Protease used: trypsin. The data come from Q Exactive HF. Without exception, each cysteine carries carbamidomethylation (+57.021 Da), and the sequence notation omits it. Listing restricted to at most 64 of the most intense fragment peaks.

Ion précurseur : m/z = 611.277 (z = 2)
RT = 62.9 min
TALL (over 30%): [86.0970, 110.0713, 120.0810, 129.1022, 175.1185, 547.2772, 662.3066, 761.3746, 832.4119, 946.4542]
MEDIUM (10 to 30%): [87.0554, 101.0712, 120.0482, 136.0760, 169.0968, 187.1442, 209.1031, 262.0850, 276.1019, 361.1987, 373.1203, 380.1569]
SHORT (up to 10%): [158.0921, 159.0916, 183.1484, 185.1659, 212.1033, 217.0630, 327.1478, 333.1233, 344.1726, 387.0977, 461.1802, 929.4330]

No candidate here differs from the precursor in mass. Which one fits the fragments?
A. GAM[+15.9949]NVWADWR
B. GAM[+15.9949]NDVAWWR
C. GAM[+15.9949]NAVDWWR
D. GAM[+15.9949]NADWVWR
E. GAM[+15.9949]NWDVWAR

Candidate C: GAM[+15.9949]NAVDWWR. Matched b and y fragment ions: 5 for A, 6 for B, 9 for C, 7 for D and 4 for E.

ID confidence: 0.99
Interpreted peaks:
175.1185 → y1
361.1987 → y2
547.2772 → y3
662.3066 → y4
761.3746 → y5
832.4119 → y6
946.4542 → y7
276.1019 → b3
461.1802 → b5
158.0921 → y1-NH3
344.1726 → y2-NH3
929.4330 → y7-NH3
212.1033 → b3-CH4SO
373.1203 → b4-NH3
101.0712 → a2
262.0850 → internal M[+15.9949]N
333.1233 → internal AM[+15.9949]N
87.0554 → immonium N
159.0916 → immonium W